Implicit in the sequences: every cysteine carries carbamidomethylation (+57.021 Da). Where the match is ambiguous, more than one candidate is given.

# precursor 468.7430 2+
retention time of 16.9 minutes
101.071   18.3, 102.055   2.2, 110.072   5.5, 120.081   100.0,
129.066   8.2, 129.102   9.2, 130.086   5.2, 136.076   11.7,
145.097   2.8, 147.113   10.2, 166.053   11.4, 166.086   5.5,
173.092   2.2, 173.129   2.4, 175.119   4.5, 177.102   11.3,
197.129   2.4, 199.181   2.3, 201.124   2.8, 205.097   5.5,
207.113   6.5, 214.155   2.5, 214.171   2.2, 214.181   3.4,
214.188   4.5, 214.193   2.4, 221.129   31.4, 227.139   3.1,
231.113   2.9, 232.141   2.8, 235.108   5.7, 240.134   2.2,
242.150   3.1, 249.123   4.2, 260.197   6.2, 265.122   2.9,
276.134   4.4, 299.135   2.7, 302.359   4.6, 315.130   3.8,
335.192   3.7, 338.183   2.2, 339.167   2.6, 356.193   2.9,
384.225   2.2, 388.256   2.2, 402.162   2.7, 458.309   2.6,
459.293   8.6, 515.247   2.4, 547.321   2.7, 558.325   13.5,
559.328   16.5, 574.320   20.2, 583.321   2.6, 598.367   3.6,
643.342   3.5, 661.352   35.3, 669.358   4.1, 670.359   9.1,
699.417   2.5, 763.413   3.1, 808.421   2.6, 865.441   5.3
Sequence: AGFSDAQIK
Confidence: 0.99
Lower-ranked matches: none close
Formula: C41H65N11O14
Mass error: +0.2 ppm
Matched intensity: 58%
Observed mass: 935.471 Da
Order not shown by the fragments: none
Assignments: 147.11 is y1 | 260.20 is y2 | 388.26 is y3 | 459.29 is y4 | 574.32 is y5 | 661.35 is y6 | 808.42 is y7 | 865.44 is y8 | 129.07 is b2 | 276.13 is b3 | 129.10 is y1-18 | 130.09 is y1-17 | 643.34 is y6-18 | 101.07 is a2 | 177.10 is int GF-28 | 205.10 is int GF | 207.11 is int FS-28 | 214.16 is int QI-28 | 235.11 is int FS | 242.15 is int QI | 315.13 is int DAQ | 402.16 is int SDAQ | 120.08 is imm. F

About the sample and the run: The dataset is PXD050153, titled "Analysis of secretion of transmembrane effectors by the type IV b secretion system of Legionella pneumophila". This sample is of Legionella pneumophila origin. For digestion, trypsin was used. Fragmentation was carried out by HCD, with Q Exactive as the instrument.